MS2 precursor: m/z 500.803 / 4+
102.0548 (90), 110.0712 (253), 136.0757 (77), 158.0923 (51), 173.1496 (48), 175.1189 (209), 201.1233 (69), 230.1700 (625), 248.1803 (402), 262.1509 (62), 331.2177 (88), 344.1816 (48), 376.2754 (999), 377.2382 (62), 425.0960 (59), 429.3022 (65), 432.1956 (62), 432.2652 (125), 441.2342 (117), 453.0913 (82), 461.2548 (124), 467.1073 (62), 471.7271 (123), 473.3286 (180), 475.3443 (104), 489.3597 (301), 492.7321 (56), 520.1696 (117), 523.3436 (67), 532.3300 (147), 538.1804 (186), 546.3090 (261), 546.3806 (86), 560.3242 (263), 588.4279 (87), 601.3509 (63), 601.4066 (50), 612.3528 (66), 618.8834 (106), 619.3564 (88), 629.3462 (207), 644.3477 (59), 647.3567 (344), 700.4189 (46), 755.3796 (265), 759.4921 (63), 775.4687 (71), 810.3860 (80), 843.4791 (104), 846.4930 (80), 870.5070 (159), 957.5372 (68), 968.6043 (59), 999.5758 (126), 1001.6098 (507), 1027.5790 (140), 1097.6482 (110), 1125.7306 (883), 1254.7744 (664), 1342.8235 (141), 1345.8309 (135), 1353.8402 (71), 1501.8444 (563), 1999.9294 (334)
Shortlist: {"(tmt)-TTNTVEPLRGNLVK(tmt)": "99%"}
PTMs: a TMT 6/10/11-plex tag on the N-terminus and a TMT 6/10/11-plex tag on K14
Calculated monoisotopic mass: 1999.1832 Da
Matched intensity: 43%
Backbone bonds with an ion: 10 of 13
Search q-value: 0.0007
Protein: Lymphocyte antigen 6D (LY6D, Q14210)
Position in protein: 47-60
Taxon: Homo sapiens
Precursor neutral mass: 1999.183 Da
Peak labels:
y1 376.2754
y2 475.3443
y3 588.4279
y5 759.4921
y8 1125.7306
y9 1254.7744
y10 1353.8402
b1 331.2177
b2 432.2652
b3 546.3090
b4 647.3567
y9-H2O 2+ 618.8834
b4-H2O 629.3462
b9-H2O 2+ 612.3528
a4 619.3564
E immonium 102.0548
cleaved tag 230.1700

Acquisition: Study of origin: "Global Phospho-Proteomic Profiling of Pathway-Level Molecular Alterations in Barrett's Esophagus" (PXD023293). The sample is from Homo sapiens. Conditions of this sample: material: esophageal biopsy; multiplexed: Barrett's esophagus, paired adjacent normal and non-Barrett's control biopsies. The proteins had been digested by trypsin. Tandem mass spectra were obtained on Q Exactive HF-X. Charge deconvolution was applied to those fragments whose charge was readable.